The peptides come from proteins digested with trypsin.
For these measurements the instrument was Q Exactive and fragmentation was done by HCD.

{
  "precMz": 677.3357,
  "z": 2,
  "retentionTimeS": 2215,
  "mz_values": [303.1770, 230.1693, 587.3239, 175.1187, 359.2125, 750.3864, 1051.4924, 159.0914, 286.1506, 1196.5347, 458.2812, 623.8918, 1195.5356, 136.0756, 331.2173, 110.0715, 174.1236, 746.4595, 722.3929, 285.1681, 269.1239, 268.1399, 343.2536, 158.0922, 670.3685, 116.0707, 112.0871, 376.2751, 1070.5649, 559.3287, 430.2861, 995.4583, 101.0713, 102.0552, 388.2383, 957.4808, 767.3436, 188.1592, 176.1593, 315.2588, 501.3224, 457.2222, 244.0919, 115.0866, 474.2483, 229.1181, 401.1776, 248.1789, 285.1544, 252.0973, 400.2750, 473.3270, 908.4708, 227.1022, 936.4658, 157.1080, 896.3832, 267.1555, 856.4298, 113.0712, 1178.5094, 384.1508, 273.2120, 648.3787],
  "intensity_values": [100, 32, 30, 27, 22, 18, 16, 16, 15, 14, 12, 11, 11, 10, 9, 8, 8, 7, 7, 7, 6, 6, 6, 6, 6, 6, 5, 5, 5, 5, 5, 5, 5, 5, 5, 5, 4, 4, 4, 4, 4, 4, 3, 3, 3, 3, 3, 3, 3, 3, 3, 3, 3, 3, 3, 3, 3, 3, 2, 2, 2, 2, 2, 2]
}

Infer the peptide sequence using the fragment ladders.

The precursor's neutral mass is 1352.657 Da, given m/z 677.3357 and charge 2+.

Here is the y series, read from the C-terminus and starting from water plus a proton (19.018):
y1 175.1187: +156.1009 = R
y2 303.1770: +128.0583 = Q
y? 767.3436: +464.1666 = a stretch that the mass alone does not identify
y? 896.3832: +129.0396 = E
y? 995.4583: +99.0751 = V
MH+ minus the last y ion: 358.21 = E with the terminal +229.16

The b series goes from the N-terminus, and its starting value is a proton (1.007):
b1 359.2125: +358.2052 = E with the terminal +229.16
b2 458.2812: +99.0687 = V
b3 587.3239: +129.0427 = E
b4 750.3864: +163.0625 = Y
b5 936.4658: +186.0794 = W
b6 1051.4924: +115.0266 = D
From the last b ion to the whole peptide (MH+ - H2O): 284.16 = a gap that fits Q + R (order open)

It matches (+229.16)-EVEYWDQR, which is 1352.656 Da by calculation.

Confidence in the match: 0.99
Identified fragments:
Imm-Q: 101.0713
Imm-E: 102.0552
Imm-R-NH3: 112.0871
Imm-Y: 136.0756
y1-H2O: 157.1080
y1-NH3: 158.0922
Imm-W: 159.0914
y1: 175.1187
internal VE: 229.1181
cleaved tag: 230.1693
internal DQ: 244.0919
y2-H2O: 285.1681
y2-NH3: 286.1506
y2: 303.1770
a1: 331.2173
b1: 359.2125
y3-NH3: 401.1776
a2: 430.2861
b2: 458.2812
a3: 559.3287
b3: 587.3239
a4: 722.3929
b4: 750.3864
y5: 767.3436
y6: 896.3832
a5: 908.4708
b5: 936.4658
y7: 995.4583
b6: 1051.4924